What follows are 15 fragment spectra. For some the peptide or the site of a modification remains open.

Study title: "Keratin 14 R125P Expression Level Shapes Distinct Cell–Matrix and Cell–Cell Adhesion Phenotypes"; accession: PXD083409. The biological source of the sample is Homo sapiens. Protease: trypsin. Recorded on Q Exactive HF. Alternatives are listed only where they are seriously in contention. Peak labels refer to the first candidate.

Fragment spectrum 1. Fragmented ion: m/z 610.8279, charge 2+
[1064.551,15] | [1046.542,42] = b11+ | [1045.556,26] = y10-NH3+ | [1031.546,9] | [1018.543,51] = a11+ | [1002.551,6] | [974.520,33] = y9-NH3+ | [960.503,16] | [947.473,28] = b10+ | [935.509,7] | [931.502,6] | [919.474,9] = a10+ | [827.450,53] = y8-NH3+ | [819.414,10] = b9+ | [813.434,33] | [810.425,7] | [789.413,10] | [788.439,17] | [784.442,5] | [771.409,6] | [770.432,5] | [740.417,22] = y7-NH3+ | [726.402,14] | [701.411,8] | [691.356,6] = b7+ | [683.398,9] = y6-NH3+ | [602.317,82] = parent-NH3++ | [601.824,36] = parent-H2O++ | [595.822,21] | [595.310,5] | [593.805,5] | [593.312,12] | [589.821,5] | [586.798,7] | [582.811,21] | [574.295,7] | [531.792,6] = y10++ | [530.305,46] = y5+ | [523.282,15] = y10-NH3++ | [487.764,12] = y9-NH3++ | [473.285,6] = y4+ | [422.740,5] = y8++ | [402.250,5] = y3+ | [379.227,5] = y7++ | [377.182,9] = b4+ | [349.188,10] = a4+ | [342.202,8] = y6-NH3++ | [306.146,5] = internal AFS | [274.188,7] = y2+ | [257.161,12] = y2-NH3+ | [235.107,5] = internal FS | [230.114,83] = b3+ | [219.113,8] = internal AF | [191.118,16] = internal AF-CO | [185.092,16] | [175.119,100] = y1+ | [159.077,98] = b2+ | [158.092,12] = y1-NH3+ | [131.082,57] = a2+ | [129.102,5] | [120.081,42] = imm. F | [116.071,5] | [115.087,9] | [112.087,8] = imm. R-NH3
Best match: SAAFSGR(+14.02)GAQVR
P(correct): 90%
Also possible: nothing close
PTMs: methylation on R7
Precursor mass error: -0.8 ppm
Backbone bonds with an ion: 9 of 11
Stretches of unproven order: S1-A2, G6-R7

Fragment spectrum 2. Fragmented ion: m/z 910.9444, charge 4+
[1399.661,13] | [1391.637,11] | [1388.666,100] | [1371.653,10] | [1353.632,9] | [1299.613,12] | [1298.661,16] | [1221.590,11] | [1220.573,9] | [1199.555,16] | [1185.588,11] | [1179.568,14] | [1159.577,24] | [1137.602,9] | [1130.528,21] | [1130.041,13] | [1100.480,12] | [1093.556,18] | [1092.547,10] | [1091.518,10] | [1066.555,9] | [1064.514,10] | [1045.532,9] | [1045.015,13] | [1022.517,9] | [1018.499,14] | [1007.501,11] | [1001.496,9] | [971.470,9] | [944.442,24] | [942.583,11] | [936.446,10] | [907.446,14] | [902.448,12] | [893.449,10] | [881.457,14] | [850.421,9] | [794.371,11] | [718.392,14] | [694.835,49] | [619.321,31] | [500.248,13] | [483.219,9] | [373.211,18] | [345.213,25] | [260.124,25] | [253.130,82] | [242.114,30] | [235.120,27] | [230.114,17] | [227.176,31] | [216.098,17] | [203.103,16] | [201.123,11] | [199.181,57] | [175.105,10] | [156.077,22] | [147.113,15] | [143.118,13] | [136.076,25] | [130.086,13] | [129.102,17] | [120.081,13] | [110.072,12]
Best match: no peptide assigned

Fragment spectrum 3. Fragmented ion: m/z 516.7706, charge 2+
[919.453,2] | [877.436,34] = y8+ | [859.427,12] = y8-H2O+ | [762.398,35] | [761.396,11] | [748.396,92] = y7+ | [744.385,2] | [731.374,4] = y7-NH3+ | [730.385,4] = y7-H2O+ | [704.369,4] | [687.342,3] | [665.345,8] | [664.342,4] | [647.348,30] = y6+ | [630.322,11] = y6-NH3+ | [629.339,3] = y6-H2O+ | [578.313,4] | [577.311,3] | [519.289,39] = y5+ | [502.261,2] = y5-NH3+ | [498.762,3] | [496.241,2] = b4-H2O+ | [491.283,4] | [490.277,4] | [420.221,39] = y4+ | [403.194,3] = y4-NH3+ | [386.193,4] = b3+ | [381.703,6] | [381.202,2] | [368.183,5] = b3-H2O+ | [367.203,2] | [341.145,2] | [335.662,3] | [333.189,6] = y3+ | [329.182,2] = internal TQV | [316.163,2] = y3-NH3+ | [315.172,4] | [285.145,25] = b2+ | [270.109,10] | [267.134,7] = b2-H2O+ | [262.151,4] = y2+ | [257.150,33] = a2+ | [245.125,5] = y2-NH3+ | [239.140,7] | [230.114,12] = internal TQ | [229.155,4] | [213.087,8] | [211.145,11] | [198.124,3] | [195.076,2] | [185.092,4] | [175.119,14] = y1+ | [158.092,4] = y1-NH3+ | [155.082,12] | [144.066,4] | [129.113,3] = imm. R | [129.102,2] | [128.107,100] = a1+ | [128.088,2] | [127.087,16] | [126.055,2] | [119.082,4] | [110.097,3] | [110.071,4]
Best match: (+42.01)-LETQVSASR
P(correct): 85%
Also possible: nothing close
PTMs: acetylation on the N-terminus
Precursor mass error: +1.8 ppm
Backbone bonds with an ion: 8 of 8
Stretches of unproven order: none

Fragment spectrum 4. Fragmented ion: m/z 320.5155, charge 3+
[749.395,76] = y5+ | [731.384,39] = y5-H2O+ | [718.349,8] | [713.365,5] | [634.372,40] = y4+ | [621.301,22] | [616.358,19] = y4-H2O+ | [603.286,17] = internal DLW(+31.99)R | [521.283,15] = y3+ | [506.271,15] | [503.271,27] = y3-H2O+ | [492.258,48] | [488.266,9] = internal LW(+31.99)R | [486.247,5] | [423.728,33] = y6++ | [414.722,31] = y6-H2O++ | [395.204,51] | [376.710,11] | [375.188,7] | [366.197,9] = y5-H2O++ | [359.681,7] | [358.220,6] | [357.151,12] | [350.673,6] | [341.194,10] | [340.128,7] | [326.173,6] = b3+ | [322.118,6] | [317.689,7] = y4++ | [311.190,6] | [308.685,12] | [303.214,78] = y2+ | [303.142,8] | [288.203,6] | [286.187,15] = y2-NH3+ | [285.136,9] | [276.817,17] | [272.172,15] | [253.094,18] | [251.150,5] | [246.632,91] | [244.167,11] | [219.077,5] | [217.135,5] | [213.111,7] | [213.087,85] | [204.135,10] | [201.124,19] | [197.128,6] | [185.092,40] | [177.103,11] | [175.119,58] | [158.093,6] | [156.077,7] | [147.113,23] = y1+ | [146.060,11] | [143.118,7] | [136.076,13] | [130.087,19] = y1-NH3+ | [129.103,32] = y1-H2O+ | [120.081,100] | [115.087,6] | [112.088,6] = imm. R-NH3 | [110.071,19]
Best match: LPDLW(+31.99)RK
P(correct): 90%
Also possible: nothing close
PTMs: dioxidation on W5
Precursor mass error: +1.1 ppm
Backbone bonds with an ion: 6 of 6
Stretches of unproven order: none

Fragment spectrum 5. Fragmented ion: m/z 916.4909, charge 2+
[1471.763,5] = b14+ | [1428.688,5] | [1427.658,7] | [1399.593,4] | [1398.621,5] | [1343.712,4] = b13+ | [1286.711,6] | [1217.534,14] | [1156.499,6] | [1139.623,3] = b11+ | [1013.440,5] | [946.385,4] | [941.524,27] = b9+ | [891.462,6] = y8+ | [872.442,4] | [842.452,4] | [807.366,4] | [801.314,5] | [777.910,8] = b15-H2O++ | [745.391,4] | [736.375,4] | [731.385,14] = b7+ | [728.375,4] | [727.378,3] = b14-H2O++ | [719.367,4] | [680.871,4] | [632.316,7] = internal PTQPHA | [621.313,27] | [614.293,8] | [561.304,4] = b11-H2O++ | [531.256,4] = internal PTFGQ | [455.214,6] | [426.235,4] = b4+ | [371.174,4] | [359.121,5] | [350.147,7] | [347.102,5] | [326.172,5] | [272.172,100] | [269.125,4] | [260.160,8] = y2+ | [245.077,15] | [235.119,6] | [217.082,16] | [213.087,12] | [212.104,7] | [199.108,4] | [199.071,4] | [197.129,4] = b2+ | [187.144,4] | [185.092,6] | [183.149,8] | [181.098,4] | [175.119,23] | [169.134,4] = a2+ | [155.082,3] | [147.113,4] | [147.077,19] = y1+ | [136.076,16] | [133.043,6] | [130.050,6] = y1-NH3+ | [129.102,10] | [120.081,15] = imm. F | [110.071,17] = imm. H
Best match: VPTQPHAPIPTFGQTIQ
P(correct): 99%
Also possible: nothing close
PTMs: none
Precursor mass error: +2.4 ppm
Backbone bonds with an ion: 9 of 16
Stretches of unproven order: V1-P2, T3-Q4, P5-A7, P8-I9, P10-T11, F12-G13

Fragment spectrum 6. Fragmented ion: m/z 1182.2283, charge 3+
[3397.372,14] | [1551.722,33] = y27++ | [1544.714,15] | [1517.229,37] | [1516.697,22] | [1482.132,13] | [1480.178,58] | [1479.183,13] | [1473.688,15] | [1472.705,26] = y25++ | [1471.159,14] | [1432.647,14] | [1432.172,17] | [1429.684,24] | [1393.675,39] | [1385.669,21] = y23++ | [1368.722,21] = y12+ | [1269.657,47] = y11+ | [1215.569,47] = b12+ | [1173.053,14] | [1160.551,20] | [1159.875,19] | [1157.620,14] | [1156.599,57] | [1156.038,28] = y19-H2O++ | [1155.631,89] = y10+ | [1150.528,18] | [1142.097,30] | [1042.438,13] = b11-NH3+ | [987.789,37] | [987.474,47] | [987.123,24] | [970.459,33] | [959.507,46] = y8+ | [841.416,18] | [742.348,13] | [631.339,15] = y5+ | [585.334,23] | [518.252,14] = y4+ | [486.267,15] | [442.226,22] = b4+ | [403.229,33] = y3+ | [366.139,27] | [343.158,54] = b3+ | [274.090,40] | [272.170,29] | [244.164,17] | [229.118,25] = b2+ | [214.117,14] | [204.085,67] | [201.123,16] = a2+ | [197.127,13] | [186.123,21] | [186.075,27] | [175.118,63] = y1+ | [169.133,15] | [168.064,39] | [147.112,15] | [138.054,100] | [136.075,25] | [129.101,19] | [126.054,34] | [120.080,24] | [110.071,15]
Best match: VENVASSSGPMRW(+15.99)WQSQNDVNPVSLQLDLDR with an M+1 precursor
P(correct): 30%
Also possible: VENVASSSGPMRWW(+15.99)QSQNDVNPVSLQLDLDR with an M+1 precursor, 30%; VENVASSSGPM(+15.99)RWWQSQNDVNPVSLQLDLDR with an M+1 precursor, 15%; VENVASSSGPM(+15.99)RWWQSQN(+0.98)DVNPVSLQLDLDR, 5%

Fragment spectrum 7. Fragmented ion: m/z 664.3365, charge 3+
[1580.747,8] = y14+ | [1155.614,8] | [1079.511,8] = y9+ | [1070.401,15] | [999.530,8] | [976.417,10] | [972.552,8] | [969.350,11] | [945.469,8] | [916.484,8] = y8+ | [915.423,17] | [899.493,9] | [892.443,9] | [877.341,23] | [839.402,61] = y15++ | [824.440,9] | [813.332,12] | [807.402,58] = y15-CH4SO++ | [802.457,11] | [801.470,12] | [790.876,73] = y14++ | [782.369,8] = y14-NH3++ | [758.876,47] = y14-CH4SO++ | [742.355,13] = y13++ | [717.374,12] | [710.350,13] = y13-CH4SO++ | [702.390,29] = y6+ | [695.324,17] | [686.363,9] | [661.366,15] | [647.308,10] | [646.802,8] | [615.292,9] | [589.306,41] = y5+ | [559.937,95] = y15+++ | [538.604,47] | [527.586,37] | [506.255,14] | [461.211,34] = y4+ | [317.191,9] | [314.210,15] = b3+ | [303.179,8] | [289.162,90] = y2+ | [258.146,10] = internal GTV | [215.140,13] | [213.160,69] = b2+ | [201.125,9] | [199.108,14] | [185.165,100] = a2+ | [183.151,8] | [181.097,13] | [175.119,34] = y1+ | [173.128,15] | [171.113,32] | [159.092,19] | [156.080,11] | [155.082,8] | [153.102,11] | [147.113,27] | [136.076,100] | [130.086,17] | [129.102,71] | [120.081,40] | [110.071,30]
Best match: VLTPPM(+15.99)GTVM(+31.99)DVLKGDNR
P(correct): 90%
Also possible: nothing close
PTMs: oxidation on M6 and dioxidation on M10
Precursor mass error: +0.7 ppm
Backbone bonds with an ion: 11 of 17
Stretches of unproven order: V1-L2, M6-V9, D11-V12, G15-D16

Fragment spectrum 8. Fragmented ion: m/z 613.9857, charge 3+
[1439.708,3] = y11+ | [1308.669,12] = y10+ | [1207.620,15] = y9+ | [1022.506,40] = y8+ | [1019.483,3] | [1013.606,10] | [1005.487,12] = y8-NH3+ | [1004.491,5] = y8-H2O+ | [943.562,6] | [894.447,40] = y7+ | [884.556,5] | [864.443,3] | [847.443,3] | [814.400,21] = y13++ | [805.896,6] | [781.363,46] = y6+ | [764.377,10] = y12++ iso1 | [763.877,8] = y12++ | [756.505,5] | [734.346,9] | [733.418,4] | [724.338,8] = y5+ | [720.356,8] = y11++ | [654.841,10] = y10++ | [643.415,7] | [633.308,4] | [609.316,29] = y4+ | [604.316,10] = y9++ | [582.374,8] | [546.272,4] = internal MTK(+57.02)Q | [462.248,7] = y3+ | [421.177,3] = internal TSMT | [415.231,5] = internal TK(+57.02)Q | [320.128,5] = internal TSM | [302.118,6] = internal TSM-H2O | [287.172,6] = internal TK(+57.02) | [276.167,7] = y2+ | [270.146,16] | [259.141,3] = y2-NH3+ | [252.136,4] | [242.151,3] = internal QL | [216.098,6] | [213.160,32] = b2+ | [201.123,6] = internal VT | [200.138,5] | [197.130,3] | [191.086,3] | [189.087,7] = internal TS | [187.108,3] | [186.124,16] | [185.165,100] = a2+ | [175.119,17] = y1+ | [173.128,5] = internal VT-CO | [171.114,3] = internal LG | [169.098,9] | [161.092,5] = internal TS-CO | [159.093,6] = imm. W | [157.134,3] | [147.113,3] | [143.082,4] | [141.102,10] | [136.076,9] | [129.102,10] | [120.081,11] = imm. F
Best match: LVTSMTK(+57.02)QLGDFWTR
P(correct): 90%
Also possible: nothing close
PTMs: carbamidomethylation on K7
Precursor mass error: +0.2 ppm
Backbone bonds with an ion: 13 of 14
Stretches of unproven order: L1-V2

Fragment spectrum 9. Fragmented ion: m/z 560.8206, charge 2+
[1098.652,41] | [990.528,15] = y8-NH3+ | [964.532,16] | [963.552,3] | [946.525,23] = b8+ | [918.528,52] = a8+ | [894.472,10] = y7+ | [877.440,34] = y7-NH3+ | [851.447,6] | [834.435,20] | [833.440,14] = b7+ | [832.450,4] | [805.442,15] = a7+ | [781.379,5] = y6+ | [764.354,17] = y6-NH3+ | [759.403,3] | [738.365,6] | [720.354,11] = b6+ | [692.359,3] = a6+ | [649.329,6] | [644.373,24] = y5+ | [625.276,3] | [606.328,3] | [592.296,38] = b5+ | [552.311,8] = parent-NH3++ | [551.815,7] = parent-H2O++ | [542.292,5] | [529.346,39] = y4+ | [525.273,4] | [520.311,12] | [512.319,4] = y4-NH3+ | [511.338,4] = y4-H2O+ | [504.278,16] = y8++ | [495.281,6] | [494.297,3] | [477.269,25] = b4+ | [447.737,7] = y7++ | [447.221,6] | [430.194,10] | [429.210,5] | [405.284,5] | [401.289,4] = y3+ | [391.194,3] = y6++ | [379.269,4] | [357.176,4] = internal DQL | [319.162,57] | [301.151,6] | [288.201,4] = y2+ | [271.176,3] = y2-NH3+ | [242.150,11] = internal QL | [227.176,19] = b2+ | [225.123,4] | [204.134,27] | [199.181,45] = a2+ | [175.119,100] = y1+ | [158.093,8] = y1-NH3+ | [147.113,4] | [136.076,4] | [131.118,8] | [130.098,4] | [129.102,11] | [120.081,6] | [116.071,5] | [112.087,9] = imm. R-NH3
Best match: LLIDDQLLR with a sodium ion in place of a proton (+21.982 Da); the site is not settled
P(correct): 90%
Also possible: nothing close

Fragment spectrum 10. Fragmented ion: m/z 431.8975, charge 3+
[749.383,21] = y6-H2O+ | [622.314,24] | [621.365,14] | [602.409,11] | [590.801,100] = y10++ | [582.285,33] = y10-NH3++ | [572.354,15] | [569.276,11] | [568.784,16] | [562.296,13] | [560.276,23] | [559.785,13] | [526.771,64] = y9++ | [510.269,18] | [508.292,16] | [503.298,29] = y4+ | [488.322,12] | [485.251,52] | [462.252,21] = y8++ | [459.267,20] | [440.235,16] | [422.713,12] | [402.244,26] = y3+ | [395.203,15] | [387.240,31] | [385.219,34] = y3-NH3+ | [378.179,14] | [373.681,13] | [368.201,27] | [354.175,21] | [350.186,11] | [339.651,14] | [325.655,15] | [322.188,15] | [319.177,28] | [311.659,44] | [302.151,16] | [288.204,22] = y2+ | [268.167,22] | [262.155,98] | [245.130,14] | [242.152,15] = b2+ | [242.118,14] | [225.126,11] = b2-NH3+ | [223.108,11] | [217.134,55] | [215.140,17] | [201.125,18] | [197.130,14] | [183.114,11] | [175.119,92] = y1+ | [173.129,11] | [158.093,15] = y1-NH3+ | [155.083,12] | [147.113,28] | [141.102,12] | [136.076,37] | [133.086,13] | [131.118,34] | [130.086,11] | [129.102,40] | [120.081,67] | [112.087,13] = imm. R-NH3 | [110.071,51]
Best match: IQEVGEITNLR and a sodium ion in place of a proton (+21.982 Da), position not fixed by the fragments
P(correct): 90%
Also possible: nothing close

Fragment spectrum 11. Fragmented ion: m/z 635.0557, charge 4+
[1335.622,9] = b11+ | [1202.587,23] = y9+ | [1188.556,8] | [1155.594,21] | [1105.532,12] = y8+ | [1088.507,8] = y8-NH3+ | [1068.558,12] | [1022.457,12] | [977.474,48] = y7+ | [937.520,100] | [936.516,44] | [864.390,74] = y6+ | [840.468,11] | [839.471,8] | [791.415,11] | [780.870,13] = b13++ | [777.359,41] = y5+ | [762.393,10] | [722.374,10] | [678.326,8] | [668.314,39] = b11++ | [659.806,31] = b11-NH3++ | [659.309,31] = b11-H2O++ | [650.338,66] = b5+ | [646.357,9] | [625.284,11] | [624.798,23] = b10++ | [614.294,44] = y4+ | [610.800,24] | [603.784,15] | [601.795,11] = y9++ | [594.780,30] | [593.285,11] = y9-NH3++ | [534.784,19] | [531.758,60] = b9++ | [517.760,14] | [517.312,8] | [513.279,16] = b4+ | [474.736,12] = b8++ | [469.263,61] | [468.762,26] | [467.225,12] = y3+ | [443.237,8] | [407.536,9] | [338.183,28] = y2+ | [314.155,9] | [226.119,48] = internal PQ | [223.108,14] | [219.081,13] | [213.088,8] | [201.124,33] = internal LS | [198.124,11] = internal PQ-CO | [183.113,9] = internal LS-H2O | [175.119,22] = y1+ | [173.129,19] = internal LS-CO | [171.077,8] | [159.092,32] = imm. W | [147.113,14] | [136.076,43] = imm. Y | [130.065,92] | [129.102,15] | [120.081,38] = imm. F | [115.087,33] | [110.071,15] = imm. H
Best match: RLNEHPSNNWSPQLSYFEYR
P(correct): 99%
Also possible: nothing close
PTMs: none
Precursor mass error: +2.1 ppm
Backbone bonds with an ion: 14 of 19
Stretches of unproven order: R1-E4, P6-N8

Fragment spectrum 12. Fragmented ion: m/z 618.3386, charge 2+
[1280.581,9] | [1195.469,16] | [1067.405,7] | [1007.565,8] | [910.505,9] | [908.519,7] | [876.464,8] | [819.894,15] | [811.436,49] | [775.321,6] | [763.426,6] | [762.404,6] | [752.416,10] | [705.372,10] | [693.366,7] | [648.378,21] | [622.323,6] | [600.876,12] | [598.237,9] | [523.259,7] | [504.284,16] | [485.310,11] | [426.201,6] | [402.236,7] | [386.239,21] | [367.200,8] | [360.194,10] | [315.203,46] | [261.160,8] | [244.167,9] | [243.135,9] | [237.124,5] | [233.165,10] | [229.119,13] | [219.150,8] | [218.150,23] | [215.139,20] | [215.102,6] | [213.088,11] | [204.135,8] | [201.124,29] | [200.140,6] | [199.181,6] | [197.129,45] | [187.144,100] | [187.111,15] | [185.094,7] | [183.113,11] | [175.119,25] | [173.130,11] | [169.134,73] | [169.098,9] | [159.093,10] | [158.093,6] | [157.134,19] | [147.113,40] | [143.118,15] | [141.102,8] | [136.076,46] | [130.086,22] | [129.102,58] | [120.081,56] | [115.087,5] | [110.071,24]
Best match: not identified

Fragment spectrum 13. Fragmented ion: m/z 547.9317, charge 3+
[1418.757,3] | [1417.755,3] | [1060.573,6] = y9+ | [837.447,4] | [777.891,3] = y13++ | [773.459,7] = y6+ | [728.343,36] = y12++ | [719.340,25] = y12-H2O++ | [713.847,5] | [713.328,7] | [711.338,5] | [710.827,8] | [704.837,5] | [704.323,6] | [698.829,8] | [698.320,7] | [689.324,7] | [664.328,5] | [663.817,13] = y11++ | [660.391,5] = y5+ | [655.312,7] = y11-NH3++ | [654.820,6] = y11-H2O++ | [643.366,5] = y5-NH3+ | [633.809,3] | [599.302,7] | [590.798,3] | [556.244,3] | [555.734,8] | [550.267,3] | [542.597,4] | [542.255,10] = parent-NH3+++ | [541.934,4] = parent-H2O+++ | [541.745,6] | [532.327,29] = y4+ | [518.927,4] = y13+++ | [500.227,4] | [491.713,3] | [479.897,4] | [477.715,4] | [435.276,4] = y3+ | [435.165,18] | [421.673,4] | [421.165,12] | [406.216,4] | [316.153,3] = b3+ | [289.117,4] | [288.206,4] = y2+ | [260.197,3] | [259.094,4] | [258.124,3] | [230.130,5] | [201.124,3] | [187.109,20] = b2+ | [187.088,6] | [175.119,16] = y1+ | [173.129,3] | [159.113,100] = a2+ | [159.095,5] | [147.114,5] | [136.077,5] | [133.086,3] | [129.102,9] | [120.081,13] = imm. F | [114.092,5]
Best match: SVEEVASEIQPFLR with a calcium ion in place of two protons (+37.947 Da); the site is not settled
P(correct): 90%
Also possible: nothing close

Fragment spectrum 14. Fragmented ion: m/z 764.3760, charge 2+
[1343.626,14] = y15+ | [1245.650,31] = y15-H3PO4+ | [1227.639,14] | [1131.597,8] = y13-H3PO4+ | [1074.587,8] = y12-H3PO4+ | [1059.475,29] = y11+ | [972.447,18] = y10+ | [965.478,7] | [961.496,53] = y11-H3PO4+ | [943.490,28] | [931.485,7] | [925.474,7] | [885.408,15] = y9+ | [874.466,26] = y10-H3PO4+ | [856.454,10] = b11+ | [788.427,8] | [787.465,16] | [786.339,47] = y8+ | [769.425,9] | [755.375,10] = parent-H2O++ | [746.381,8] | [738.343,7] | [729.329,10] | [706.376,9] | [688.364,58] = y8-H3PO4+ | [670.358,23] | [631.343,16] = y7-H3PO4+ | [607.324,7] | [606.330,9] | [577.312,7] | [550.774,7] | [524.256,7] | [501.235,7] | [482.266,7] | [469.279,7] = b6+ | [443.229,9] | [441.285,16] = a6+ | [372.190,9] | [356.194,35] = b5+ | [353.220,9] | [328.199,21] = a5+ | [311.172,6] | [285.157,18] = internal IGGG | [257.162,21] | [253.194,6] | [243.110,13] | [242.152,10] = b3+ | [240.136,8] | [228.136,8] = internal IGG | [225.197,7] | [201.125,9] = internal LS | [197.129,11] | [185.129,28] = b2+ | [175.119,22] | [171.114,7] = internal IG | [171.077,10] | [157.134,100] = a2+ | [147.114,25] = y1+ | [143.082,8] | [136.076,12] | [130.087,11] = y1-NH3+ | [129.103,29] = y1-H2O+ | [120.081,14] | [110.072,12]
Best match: AIGGGLSSVGGGSS(+79.97)TIK
P(correct): 50%
Also possible: AIGGGLSSVGGGS(+79.97)STIK, 40%; AIGGGLSSVGGGSST(+79.97)IK, 10%

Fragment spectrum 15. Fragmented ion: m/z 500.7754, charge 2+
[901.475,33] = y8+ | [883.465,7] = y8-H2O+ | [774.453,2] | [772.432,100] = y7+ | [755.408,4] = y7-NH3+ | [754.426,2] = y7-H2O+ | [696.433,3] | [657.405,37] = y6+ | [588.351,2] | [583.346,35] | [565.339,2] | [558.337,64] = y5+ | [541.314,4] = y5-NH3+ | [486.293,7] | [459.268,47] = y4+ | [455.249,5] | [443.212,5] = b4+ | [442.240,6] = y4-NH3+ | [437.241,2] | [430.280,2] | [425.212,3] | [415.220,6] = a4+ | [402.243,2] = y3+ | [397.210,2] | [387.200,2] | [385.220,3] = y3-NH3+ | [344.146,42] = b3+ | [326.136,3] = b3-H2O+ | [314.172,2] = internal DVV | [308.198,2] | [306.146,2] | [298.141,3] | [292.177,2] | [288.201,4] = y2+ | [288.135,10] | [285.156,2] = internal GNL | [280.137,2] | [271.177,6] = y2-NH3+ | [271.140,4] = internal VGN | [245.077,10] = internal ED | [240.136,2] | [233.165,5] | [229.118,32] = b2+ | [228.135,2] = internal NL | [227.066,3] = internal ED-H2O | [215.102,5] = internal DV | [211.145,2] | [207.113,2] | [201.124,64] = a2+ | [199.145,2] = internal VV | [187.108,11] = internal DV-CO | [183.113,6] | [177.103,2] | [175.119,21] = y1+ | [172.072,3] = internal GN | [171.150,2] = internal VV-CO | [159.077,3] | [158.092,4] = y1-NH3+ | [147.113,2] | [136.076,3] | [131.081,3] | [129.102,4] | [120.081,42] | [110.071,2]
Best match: VEDVVGNLR
P(correct): 99%
Also possible: nothing close
PTMs: none
Precursor mass error: +1.3 ppm
Backbone bonds with an ion: 8 of 8
Stretches of unproven order: none